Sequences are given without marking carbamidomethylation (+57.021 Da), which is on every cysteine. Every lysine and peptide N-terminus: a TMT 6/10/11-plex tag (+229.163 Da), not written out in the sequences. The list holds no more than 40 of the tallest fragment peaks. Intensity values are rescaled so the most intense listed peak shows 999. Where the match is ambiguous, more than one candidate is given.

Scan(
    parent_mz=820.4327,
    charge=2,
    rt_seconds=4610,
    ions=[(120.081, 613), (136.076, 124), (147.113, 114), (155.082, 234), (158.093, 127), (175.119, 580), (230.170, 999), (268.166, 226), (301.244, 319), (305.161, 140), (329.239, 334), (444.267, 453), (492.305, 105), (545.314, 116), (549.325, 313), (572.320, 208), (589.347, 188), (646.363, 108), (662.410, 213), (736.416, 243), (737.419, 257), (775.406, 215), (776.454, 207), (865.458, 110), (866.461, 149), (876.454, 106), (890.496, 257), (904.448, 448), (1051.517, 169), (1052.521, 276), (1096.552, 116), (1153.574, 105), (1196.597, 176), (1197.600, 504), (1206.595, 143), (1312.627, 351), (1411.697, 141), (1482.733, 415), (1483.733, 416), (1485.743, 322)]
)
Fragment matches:
ion	m/z
y1	175.119
y5	589.347
y6	736.416
y7	865.458
y10	1196.597
b1	329.239
b2	444.267
b3	545.314
b4	646.363
b5	775.406
b6	904.448
b7	1051.517
y1-NH3	158.093
y2-NH3	305.161
y5-NH3	572.320
a1	301.244
a6	876.454
PG internal	155.082
PGL internal	268.166
imm F	120.081
cleaved tag	230.170
Candidate: VDTTEEFPGLFR - secure, 99%
Elemental formula: C72[13C]4H115N16[15N]O23; Intensity explained: 57%; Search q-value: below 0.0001; Neutral mass: 1638.851 Da

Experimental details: Sample species: Drosophila melanogaster. Conditions of this sample: extract: iPOND streptavidin pull-down of EdU-labelled nascent chromatin; multiplexed conditions: EdU pulse and thymidine chase replicates. Digest: trypsin. The data were collected using HCD fragmentation.